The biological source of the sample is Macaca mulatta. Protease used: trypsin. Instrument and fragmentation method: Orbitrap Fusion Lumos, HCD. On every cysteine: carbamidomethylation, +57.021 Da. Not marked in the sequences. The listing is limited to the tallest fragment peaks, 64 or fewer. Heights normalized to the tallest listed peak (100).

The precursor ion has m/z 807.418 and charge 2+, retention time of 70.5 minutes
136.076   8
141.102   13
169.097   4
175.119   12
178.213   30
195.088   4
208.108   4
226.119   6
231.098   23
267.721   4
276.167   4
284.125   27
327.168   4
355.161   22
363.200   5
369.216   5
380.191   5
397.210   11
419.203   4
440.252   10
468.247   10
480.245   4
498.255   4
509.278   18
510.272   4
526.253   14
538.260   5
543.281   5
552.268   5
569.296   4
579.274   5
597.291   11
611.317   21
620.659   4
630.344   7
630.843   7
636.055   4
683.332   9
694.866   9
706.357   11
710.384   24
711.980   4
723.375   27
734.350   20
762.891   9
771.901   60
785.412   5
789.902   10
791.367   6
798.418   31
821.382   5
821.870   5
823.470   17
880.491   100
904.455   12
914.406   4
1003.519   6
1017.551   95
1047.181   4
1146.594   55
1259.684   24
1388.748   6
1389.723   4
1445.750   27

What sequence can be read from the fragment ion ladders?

The precursor is at m/z 807.418, its charge is 2+, and its neutral mass is 1612.821 Da.

y-ion ladder, read starting at the C-terminus, from H2O plus a proton (19.018):
y1 175.119: +156.101 = R
y2 276.167: +101.048 = T
y3 363.200: +87.033 = S
y4 510.272: +147.072 = F
y5 611.317: +101.045 = T
y6 710.384: +99.067 = V
y7 823.470: +113.086 = L/I
y8 880.491: +57.021 = G
y9 1017.551: +137.060 = H
y10 1146.594: +129.043 = E
y11 1259.684: +113.090 = L/I
y ion 1445.750: +186.066 = a gap that may be W, or A + D, or E + G (this step gives no order)
From the final y ion to the full peptide (MH+): 168.08 = a gap that may be A + P (this step gives no order)

With a proton (1.007) as the starting point, the b ladder from the N-terminus reads:
b2 169.097: +168.090 = a gap that may be A + P (this step gives no order)
b3 226.119: +57.022 = G
b4 355.161: +129.042 = E
b5 468.247: +113.086 = L/I
b6 597.291: +129.044 = E
b7 734.350: +137.059 = H
b8 791.367: +57.017 = G
b9 904.455: +113.088 = L/I
b10 1003.519: +99.064 = V

So far the sequence reads [gap 168.090]GELEHGLVTFSTR, with masses in place of the unread parts. Any L could be I.

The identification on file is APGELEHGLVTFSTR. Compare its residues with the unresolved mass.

AP accounts for the 168.090 gap (calc. 168.090).
Peptide mass: 1612.821 Da (calculated).

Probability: 0.99
Peak labels: 141.102 a(2); 169.097 b(2); 175.119 y(1); 195.088 int. HG; 208.108 b(3)-H2O; 226.119 b(3); 276.167 y(2); 284.125 int. PGE; 327.168 a(4); 355.161 b(4); 363.200 y(3); 380.191 int. LEH; 397.210 int. PGEL; 440.252 a(5); 468.247 b(5); 509.278 y(9)++; 510.272 y(4); 526.253 int. PGELE; 569.296 a(6); 579.274 b(6)-H2O; 597.291 b(6); 611.317 y(5); 630.344 y(11)++; 630.843 y(11)++ iso1; 694.866 y(12)++; 706.357 a(7); 710.384 y(6); 723.375 y(13)++; 734.350 b(7); 762.891 y(14)-H2O++; 771.901 y(14)++; 791.367 b(8); 798.418 precursor-H2O++; 823.470 y(7); 880.491 y(8); 904.455 b(9); 1003.519 b(10); 1017.551 y(9); 1146.594 y(10); 1259.684 y(11); 1445.750 y(13)